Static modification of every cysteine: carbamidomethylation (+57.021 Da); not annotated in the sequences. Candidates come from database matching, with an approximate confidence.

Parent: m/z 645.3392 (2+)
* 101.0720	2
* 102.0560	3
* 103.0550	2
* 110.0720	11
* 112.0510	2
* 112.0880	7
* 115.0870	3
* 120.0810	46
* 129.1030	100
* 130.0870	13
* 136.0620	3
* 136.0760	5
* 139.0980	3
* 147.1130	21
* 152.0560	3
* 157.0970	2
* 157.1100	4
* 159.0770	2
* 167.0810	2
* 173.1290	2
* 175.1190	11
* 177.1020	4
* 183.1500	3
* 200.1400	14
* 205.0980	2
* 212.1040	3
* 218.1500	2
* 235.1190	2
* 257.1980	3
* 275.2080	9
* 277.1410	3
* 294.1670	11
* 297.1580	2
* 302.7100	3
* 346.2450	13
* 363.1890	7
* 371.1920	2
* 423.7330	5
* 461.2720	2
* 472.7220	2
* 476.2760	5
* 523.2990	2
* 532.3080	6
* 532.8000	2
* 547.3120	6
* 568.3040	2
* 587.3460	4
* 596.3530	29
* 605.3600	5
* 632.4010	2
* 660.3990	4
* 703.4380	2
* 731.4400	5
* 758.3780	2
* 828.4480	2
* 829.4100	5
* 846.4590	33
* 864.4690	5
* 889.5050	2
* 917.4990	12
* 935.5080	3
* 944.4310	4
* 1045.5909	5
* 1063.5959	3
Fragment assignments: {"y1": 147.1130, "y2": 275.2080, "y3": 346.2450, "y4": 461.2720, "y5": 532.3080, "b2": 294.1670, "b6": 758.3780, "b7": 829.4100, "b8": 944.4310, "b8 2+": 472.7220, "y1-H2O": 129.1030, "y1-NH3": 130.0870, "y2-H2O": 257.1980, "b2-NH3": 277.1410, "b3-H3PO4": 363.1890, "b4-H3PO4": 476.2760, "b5-H3PO4": 547.3120, "b6-H3PO4": 660.3990, "b8-H3PO4": 846.4590, "b8-H3PO4 2+": 423.7330, "b9-H3PO4": 917.4990, "b10-H3PO4": 1045.5909, "b10-H3PO4 2+": 523.2990, "parent-H3PO4 2+": 596.3530, "int(AK)": 200.1400, "int(ALAD)": 371.1920, "imm. H": 110.0720, "imm. R-NH3": 112.0880}
Sequences that fit: {"RHS[Phospho]LALADAKK": "99%"}
Modified residues: phosphorylation on S3; Backbone bonds with an ion: 6 of 10; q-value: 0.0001; Protein match: Cell wall biogenesis protein phosphatase Ssd1 (gul-1, Q1K842); Species: Neurospora crassa

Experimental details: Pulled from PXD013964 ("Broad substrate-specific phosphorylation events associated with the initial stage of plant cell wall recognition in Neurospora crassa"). Organism of origin: Neurospora crassa. Recorded for this sample: strain: FGSC 2489; genotype: wild type; medium: Vogel's salts, pre-grown on 2% sucrose; treatment: D-galacturonic acid + L-rhamnose; dose: 1 mM each; time: 2 minute; extract: IMAC phosphopeptide enrichment. For digestion, trypsin was used. Spectra were acquired on Q Exactive.